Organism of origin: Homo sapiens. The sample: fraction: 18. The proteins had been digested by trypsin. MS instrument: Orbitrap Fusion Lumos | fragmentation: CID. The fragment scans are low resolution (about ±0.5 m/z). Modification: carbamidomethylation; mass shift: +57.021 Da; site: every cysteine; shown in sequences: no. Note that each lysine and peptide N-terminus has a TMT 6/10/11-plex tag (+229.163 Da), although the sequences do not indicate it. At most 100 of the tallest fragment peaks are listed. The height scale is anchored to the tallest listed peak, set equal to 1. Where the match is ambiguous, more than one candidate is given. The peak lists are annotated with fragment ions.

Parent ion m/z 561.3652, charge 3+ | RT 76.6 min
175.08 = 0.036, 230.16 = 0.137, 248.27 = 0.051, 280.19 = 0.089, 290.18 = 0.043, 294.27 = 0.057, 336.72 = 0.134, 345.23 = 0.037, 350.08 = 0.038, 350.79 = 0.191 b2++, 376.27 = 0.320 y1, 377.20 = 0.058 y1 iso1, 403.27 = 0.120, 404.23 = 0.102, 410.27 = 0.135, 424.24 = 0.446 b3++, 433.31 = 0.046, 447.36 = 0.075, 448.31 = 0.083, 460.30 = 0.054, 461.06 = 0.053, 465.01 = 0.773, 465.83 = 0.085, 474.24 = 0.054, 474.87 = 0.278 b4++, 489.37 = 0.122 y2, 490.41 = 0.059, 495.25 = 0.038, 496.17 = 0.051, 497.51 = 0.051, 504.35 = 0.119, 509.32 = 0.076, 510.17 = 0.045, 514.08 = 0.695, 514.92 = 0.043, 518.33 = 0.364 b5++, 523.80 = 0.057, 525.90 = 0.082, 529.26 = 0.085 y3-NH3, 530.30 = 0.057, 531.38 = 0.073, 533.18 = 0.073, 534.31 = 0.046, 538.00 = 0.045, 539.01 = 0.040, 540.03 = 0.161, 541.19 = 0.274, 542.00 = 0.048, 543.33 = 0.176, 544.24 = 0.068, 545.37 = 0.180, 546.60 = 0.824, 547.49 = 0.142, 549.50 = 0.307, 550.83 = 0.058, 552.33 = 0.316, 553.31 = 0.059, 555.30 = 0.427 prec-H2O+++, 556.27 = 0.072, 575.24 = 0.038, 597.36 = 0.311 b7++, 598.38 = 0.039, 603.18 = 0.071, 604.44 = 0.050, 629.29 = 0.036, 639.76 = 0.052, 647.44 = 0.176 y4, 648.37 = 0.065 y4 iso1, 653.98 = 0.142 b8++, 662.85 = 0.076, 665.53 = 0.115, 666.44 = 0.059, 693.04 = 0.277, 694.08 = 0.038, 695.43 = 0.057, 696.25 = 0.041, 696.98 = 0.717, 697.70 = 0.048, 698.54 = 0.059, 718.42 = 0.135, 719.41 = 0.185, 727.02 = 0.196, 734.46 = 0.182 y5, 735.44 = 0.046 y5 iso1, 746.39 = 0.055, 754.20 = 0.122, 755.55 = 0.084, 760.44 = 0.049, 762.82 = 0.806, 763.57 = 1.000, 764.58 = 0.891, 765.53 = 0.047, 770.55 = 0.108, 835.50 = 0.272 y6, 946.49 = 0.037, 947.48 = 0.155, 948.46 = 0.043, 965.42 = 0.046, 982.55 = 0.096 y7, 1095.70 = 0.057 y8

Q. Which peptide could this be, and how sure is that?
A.
* KLFTSTGLK (prob. 99%)

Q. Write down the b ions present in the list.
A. b2, b3, b4, b5, b7 and b8.

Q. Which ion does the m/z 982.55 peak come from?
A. m/z: 982.55 | Ion: y7 | Description: the last 7 residues (FTSTGLK), charge 1+